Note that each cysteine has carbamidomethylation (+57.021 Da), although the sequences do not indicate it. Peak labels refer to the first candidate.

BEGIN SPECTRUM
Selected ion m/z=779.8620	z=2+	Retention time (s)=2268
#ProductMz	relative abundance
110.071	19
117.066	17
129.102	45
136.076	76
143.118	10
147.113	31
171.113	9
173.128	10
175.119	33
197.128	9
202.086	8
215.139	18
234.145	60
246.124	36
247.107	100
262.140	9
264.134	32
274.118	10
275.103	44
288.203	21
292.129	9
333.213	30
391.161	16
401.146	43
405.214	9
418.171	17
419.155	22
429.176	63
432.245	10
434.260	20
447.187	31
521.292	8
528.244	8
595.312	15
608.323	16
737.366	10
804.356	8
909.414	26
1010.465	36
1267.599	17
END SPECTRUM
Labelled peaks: 147.113 y1 +K, 234.145 y2 +S, 333.213 y3 +V, 434.260 y4 +T, 521.292 y5 +S, 608.323 y6 +S, 737.366 y7 +E, 909.414 y9 +GD, 1010.465 y10 +T, 1267.599 y13 +GSI, 292.129 b2 +QY, 129.102 y1-H2O, 274.118 b2-H2O, 275.103 b2-NH3, 418.171 b4-H2O, 419.155 b4-NH3, 804.356 b8-H2O, 264.134 a2, 197.128 IT-H2O internal, 215.139 IT internal, 136.076 Y immonium
Best candidate: QYGSITGDESSTVSK (prob. 0.99)
Mass error: -4.1 ppm | Intensity explained: 54% | Organism: Saccharomyces cerevisiae | Precursor neutral mass: 1557.709 Da

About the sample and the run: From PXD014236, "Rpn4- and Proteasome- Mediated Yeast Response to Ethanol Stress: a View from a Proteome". This sample is of Saccharomyces cerevisiae origin. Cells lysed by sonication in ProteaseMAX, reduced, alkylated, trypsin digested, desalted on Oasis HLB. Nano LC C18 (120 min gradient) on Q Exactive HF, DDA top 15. Experimental condition: medium: YPD. The digestion used trypsin. MS/MS acquired on Q Exactive HF.